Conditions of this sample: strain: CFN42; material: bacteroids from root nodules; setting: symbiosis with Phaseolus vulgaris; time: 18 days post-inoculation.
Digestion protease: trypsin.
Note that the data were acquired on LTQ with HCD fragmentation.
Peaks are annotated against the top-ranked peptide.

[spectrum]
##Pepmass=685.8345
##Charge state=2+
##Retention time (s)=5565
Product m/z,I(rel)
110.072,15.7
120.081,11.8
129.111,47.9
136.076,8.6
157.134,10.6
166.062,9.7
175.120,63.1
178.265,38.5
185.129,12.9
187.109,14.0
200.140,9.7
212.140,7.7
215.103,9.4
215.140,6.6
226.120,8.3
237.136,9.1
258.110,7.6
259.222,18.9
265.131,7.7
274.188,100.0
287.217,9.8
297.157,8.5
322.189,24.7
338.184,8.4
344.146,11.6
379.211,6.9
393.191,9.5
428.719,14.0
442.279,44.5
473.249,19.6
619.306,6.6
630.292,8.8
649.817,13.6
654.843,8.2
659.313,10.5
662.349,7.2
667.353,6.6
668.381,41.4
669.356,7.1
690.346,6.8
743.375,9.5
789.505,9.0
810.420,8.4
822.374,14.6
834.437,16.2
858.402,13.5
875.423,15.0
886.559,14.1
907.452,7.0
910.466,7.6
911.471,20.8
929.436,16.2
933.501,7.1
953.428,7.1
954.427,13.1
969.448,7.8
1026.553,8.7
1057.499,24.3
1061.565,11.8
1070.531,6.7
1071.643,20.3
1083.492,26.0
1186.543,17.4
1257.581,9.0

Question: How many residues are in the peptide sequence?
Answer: A total of 12 residues.

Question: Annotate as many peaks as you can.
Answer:
175.12: y1
630.29: y4
743.38: y5
858.40: y6
929.44: y7
1057.50: y9
1186.54: y10
1257.58: y11
185.13: b2
157.13: a2
136.08: imm Y

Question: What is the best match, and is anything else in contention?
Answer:
  IAEGAADLYYER (near certain)

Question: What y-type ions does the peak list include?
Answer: y1, y4, y5, y6, y7, y9, y10 and y11.